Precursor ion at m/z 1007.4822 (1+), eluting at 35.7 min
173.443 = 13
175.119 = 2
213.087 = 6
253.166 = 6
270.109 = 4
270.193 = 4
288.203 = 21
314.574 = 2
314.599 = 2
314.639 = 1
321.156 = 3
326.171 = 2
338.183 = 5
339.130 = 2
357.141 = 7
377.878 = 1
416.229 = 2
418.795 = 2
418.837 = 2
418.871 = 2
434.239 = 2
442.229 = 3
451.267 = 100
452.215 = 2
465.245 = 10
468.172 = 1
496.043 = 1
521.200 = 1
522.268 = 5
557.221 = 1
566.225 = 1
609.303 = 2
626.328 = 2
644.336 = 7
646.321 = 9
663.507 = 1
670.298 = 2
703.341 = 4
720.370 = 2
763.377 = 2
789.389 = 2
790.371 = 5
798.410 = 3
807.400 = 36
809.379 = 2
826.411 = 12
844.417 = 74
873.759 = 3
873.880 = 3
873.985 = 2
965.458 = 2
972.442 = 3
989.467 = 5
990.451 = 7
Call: AESGPDLRY
Posterior probability: 99%
Mods: none; Molecular formula: C43H66N12O16; Mass error: +2.9 ppm; Matched intensity: 53%; Cleavages seen: 5 of 8; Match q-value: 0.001; Protein match: Desmoplakin (DSP, P15924); Protein's organism: Homo sapiens; Neutral mass: 1006.475 Da
Peaks accounted for: y2 (338.183), y3 (451.267), y6 (720.370), y7 (807.400), b6 (557.221), b8 (826.411), y5-NH3 (646.321), y6-NH3 (703.341), y7-H2O (789.389), y7-NH3 (790.371), b8-NH3 (809.379), a8 (798.410), parent-H2O (989.467), parent-NH3 (990.451), internal-PD (213.087), internal-GPD (270.109), internal-LR (270.193), internal-PDL (326.171), internal-SGPD (357.141)

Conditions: Sample from Homo sapiens. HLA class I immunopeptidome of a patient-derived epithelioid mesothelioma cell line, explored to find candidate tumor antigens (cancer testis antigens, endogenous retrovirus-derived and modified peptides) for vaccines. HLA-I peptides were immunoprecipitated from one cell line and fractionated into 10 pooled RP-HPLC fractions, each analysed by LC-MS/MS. Note that the peptides were measured with no protease digestion. The instrument was Orbitrap Fusion.